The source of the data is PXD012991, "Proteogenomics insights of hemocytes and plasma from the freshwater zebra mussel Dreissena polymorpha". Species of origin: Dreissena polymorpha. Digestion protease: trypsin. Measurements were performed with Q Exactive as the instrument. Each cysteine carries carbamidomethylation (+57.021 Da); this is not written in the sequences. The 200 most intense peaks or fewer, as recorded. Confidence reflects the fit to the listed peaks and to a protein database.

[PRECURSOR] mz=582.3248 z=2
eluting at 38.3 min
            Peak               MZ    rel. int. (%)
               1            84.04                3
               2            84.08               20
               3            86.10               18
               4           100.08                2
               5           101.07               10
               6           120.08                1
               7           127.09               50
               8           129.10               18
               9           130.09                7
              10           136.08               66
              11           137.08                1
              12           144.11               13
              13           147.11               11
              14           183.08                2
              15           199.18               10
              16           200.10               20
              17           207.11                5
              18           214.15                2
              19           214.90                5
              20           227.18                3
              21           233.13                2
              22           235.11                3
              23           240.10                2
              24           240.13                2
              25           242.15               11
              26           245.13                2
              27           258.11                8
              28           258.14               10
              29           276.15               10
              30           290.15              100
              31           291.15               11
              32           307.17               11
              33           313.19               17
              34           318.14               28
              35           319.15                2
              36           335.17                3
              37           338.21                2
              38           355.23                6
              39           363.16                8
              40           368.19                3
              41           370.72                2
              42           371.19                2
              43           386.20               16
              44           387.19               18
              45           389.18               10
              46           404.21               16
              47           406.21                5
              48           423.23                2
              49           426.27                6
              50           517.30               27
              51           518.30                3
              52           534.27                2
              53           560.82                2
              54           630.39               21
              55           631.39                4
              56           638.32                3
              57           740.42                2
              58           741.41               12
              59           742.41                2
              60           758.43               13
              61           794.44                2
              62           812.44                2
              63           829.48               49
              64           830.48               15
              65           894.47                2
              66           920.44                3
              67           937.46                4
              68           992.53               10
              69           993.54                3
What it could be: {"K[Carbamyl]YAQIIQEK": "90%"}
Modified residues: carbamylation on K1
Chemical formula: C52H86N14O16
Precursor error: +0.4 ppm
Matched intensity: 74%
Backbone bonds with an ion: 8 of 8
Protein: Myosin motor domain-containing protein (DPMN_026642, A0A9D4RDQ0)
Measured neutral mass: 1162.635 Da
Peak labels: 136.08 is imm. Y, 829.48 is y7, 318.14 is b2-NH3, 517.30 is y4, 630.39 is y5, 84.08 is imm. K-NH3, 200.10 is AQ internal, 86.10 is imm. L/I, 129.10 is y1-H2O, 387.19 is y3-NH3, 313.19 is AQI internal, 386.20 is y3-H2O, 404.21 is y3, 830.48 is y7 isotope, 144.11 is a1, 758.43 is y6, 741.41 is y6-NH3, 147.11 is y1, 307.17 is a2, 242.15 is QI internal, 276.15 is y2, 199.18 is II-CO internal, 992.53 is y8, 101.07 is imm. Q, 389.18 is b3-NH3, 258.14 is y2-H2O, 363.16 is YAQ internal, 258.11 is QE internal, 130.09 is y1-NH3, 355.23 is QII internal, 426.27 is AQII internal, 207.11 is YA-CO internal, 406.21 is b3, 631.39 is y5 isotope, 518.30 is y4 isotope, 84.04 is imm. E-H2O, 235.11 is YA internal, 227.18 is II internal, 335.17 is b2, 993.54 is y8 isotope, 740.42 is y6-H2O, 812.44 is y7-NH3, 742.41 is y6-NH3 isotope, 214.15 is QI-CO internal, 371.19 is IQE internal, 319.15 is b2-NH3 isotope, 534.27 is b4, 240.10 is QE-H2O internal, 370.72 is y6-H2O^2+, 137.08 is imm. Y isotope